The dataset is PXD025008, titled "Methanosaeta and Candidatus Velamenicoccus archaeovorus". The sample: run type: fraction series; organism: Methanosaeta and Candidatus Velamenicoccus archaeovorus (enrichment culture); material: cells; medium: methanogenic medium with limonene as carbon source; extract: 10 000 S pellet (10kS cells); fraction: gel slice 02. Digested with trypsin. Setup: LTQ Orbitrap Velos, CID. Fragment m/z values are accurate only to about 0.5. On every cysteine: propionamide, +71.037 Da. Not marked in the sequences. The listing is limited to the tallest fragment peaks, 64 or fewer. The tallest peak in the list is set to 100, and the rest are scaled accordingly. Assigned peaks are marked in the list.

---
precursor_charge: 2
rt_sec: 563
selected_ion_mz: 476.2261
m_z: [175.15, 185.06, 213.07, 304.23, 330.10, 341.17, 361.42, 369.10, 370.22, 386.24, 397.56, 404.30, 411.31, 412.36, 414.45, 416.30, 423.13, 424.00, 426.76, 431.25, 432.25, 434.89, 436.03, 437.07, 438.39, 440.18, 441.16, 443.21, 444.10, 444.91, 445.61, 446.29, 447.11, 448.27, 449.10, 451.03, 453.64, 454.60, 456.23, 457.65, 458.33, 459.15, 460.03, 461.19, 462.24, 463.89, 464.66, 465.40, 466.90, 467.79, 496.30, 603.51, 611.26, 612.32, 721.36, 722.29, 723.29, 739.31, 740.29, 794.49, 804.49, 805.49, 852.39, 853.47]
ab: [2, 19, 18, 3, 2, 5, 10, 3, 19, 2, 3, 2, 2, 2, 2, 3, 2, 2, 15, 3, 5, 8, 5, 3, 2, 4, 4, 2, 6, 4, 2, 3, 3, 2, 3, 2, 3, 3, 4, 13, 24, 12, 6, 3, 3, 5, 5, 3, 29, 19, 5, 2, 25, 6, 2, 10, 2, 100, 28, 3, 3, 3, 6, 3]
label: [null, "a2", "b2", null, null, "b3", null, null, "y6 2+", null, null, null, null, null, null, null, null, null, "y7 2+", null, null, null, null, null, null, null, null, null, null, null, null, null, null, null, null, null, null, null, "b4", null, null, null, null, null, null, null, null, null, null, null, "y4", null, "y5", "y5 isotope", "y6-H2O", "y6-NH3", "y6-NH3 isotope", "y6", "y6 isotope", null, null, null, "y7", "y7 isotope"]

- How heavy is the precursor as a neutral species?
  The calculation (m/z − 1.00728) × 2 returns 950.438 Da.

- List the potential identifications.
  - VLQDM[Oxidation]SDK (confidence 0.99)